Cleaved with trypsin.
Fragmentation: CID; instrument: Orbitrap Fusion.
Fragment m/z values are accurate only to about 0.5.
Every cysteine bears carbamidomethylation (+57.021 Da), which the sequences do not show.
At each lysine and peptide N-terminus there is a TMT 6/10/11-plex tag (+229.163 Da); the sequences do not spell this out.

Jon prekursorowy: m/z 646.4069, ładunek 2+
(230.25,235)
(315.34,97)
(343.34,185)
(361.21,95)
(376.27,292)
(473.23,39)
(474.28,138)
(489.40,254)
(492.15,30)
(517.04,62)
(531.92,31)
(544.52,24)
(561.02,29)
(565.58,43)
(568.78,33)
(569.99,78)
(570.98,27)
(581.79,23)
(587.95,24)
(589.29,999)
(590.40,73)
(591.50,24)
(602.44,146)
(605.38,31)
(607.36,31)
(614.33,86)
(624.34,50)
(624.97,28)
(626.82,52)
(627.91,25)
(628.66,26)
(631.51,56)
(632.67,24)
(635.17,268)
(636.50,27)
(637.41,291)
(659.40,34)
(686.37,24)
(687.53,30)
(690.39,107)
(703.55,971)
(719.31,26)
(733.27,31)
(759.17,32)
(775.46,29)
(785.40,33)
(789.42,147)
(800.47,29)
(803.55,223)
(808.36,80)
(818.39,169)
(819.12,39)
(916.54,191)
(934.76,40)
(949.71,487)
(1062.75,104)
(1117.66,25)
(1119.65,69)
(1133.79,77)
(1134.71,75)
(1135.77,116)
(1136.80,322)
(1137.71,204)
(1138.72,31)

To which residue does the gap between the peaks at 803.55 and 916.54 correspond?
A gap of 112.99 fits leucine or isoleucine (L/I), residue mass 113.08.

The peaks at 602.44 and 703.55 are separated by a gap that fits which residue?
The peaks are 101.11 apart, matching threonine (T) with residue mass 101.05.

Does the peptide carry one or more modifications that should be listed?
No modification to report.

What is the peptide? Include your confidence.
IMDTLLK (prob. 99%)

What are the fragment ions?
376.27: y1, 489.40: y2, 602.44: y3, 703.55: y4, 818.39: y5, 949.71: y6, 343.34: b1, 474.28: b2, 589.29: b3, 690.39: b4, 803.55: b5, 916.54: b6, 800.47: y5-H2O, 785.40: b5-H2O, 315.34: a1, 775.46: a5, 637.41: precursor-H2O 2+, 590.40: b3 iso1

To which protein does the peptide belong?
CCR4-NOT transcription complex subunit 1 (PAPYR_2662, A0ABQ8UNT2), residues 2026 to 2032.

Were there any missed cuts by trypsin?
Missed sites: 0.

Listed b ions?
b1, b2, b3, b4, b5 and b6.